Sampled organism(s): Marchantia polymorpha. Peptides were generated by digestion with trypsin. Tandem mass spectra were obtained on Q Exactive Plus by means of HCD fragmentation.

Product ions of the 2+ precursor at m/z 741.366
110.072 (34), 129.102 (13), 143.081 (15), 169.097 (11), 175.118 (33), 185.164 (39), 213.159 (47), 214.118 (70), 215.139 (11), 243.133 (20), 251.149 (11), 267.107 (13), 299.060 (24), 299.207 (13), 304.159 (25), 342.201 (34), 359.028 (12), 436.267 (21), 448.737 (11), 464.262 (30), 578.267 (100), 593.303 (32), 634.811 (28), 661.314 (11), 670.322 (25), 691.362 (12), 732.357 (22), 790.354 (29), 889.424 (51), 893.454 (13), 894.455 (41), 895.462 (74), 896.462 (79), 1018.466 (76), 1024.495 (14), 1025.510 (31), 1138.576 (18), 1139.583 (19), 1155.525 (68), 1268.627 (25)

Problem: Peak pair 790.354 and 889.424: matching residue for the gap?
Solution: The peaks are 99.070 apart, matching valine (V) with residue mass 99.068.

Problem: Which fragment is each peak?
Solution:
| m/z | ion |
|---|---|
| 175.118 | y(1) |
| 304.159 | y(2) |
| 661.314 | y(5) |
| 790.354 | y(6) |
| 889.424 | y(7) |
| 1018.466 | y(8) |
| 1155.525 | y(9) |
| 578.267 | y(9)²⁺ |
| 634.811 | y(10)²⁺ |
| 670.322 | y(11)²⁺ |
| 143.081 | b(2) |
| 214.118 | b(3) |
| 464.262 | b(5) |
| 593.303 | b(6) |
| 436.267 | a(5) |
| 732.357 | precursor-H2O²⁺ |
| 251.149 | int. LH |
| 267.107 | int. HE |
| 110.072 | imm. H |

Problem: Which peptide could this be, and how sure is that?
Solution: {"AAALHEVEEVEER": "firm, 99%"}

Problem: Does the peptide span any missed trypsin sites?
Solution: It has none.

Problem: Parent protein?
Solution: Uncharacterized protein (AXG93_2818s1330, A0A176VZ20), residues 169 to 181.

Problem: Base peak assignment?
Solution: The ion at m/z 578.267 is y(9)²⁺, corresponding to the last 9 residues (HEVEEVEER), charge 2+.